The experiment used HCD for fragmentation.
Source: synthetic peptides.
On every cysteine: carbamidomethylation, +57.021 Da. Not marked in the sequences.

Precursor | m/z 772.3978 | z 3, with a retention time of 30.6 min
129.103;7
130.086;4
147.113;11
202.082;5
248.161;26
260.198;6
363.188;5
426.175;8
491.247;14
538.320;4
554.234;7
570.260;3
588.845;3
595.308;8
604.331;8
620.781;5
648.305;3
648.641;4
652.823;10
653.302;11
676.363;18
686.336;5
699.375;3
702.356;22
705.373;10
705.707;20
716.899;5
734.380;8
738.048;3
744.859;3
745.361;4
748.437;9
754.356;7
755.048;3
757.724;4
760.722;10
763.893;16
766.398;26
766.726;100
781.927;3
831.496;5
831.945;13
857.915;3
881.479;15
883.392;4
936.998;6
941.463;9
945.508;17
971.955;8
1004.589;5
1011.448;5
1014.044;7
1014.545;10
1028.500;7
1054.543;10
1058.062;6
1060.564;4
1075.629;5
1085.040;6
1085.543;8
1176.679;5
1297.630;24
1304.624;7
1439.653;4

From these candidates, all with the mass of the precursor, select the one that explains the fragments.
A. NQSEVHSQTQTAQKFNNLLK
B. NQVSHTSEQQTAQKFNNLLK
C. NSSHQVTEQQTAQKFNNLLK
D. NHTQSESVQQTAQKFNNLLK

Final answer: C, NSSHQVTEQQTAQKFNNLLK. Matched b and y ions per candidate: 16 for A, 19 for B, 27 for C and 18 for D.

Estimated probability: 0.99
Explained peaks:
* 129.103 = y1-H2O+
* 130.086 = y1-NH3+
* 147.113 = y1+
* 202.082 = b2+
* 260.198 = y2+
* 426.175 = b4+
* 538.320 = y9++
* 554.234 = b5+
* 570.260 = b10++
* 588.845 = y10++
* 620.781 = b11++
* 653.302 = b6+
* 676.363 = y17+++
* 705.373 = y18+++
* 705.707 = y18+++ isotope
* 716.899 = y12++
* 734.380 = y19+++
* 748.437 = y6+
* 754.356 = b7+
* 766.398 = precursor-H2O+++
* 766.726 = precursor-NH3+++
* 831.945 = y14++
* 857.915 = b15++
* 881.479 = y15++
* 883.392 = b8+
* 936.998 = y16-NH3++
* 945.508 = y16++
* 971.955 = b17++
* 1004.589 = y8+
* 1011.448 = b9+
* 1014.044 = y17++
* 1014.545 = y17++ isotope
* 1028.500 = b18++
* 1075.629 = y9+
* 1085.040 = b19++
* 1085.543 = b19++ isotope
* 1176.679 = y10+
* 1439.653 = b13+